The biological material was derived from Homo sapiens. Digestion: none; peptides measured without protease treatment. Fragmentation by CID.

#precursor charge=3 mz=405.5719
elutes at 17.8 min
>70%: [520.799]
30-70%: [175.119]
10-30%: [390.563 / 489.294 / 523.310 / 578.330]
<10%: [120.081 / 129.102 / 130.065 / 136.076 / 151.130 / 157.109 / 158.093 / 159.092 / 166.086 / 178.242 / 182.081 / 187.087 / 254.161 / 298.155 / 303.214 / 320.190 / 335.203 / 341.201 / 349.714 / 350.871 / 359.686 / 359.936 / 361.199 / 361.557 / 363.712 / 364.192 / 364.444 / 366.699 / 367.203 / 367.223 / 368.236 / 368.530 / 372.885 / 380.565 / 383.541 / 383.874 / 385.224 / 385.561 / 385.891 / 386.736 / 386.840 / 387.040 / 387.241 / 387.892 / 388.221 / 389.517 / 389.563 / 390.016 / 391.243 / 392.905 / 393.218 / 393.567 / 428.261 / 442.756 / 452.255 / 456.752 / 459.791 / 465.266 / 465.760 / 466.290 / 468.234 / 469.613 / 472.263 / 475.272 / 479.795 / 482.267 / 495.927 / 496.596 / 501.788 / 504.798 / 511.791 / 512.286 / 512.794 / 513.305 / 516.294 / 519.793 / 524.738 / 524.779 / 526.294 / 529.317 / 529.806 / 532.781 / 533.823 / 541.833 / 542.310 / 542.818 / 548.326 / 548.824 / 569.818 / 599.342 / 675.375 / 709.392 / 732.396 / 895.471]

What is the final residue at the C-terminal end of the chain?
Arginine (R)

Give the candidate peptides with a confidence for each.
RRAVGWWKR (near certain)

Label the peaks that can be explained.
b2++ 157.109, y1-NH3 158.093, Imm-W 159.092, y1 175.119, y2 303.214, b6++ 363.712, y5++ 366.699, b3-NH3 367.223, b7++ 456.752, b4-NH3 466.290, y3-NH3 472.263, y3 489.294, b8-H2O++ 511.791, b8-NH3++ 512.286, b8++ 520.799, b5-NH3 523.310, y8++ 529.806, y4 675.375, b6-NH3 709.392, y5 732.396, b7-NH3 895.471

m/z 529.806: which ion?
m/z 529.806 is identified as y8++, representing the last 8 residues (RAVGWWKR), charge 2+.

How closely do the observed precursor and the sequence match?
theoretical_mz=405.5721; error=-0.5 ppm.